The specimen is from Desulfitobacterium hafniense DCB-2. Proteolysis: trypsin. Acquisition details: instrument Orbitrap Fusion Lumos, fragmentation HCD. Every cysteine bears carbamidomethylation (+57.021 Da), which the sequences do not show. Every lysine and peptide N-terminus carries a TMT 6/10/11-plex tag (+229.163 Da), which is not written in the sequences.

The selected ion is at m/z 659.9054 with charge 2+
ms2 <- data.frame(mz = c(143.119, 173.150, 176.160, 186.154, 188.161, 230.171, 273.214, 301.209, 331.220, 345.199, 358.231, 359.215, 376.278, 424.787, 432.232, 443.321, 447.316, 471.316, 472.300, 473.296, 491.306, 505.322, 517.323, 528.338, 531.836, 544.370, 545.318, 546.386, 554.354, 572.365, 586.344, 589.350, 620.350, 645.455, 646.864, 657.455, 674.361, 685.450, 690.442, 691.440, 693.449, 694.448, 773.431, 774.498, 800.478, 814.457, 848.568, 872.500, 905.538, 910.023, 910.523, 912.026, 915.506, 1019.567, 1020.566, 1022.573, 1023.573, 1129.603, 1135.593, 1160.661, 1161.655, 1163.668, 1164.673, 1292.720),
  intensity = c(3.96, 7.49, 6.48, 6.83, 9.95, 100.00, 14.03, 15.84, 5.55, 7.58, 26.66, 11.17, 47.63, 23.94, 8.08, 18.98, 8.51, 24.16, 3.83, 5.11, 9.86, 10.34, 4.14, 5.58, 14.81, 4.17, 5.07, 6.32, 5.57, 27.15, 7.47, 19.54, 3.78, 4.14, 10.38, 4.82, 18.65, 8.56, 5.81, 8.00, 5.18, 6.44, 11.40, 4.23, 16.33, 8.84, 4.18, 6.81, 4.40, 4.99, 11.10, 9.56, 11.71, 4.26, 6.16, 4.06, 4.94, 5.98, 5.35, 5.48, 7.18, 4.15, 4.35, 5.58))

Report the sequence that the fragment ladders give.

The precursor appears at m/z 659.9054 with charge 2+; its neutral mass is 1317.796 Da.

y series, read from the C-terminus, starting from water plus a proton (19.018):
y1 376.278: +357.260 = K(+229.16)
y2 447.316: +71.038 = A
y3 546.386: +99.070 = V
y4 645.455: +99.069 = V
y5 774.498: +129.043 = E
Last y -> MH+ (whole peptide): 544.31 = an unread stretch

b series, N-terminal end first, starting from the mass of a proton (1.007):
b1 345.199: +344.192 = D with the terminal +229.16
b2 432.232: +87.033 = S
b3 545.318: +113.086 = L/I
b4 674.361: +129.043 = E
b5 773.431: +99.070 = V
b6 872.500: +99.069 = V
From the final b ion to the whole peptide (MH+ minus water): 428.29 = perhaps A + K(+229.16) (order unknown)

The match is the peptide DSIEVVAK. Its calculated mass is 1317.791 Da. These steps cannot tell L from I.

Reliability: very strong, 99%
Assigned peaks: 230.171 [intact tag]; 345.199 [b1]; 376.278 [y1]; 432.232 [b2]; 447.316 [y2]; 517.323 [a3]; 545.318 [b3]; 546.386 [y3]; 645.455 [y4]; 674.361 [b4]; 773.431 [b5]; 774.498 [y5]; 872.500 [b6]